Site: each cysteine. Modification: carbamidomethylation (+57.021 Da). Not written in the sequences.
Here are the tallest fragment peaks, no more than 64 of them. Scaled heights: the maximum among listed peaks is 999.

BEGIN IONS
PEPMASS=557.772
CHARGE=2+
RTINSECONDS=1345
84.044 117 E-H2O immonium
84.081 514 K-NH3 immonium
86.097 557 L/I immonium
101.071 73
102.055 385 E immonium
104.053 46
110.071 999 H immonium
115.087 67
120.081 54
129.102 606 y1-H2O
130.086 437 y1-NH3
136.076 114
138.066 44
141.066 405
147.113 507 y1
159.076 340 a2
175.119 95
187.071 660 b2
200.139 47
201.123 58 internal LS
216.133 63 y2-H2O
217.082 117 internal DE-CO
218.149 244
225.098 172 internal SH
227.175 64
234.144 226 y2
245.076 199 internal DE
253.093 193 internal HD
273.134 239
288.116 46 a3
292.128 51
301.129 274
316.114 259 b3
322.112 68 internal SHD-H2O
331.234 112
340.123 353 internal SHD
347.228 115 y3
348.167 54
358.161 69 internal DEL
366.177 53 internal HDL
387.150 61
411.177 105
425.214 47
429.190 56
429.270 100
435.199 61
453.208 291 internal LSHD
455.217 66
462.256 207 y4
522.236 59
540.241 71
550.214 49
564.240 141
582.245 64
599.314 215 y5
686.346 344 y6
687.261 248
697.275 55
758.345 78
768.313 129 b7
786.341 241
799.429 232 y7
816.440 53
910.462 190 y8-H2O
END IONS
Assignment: ADELSHDLSK
Match confidence: 0.99
PTMs: none; Calculated monoisotopic mass: 1113.5302 Da; Backbone bonds with an ion: 8 of 9; Source protein: LTD domain-containing protein (A0A5K4FFR4); Residues: 318-327; Protein's organism: Schistosoma mansoni

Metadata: The sample was taken from Schistosoma mansoni. Experimental condition: material: male head; time: adult, 45 days after mouse infection; sex: male. Proteins were digested with trypsin.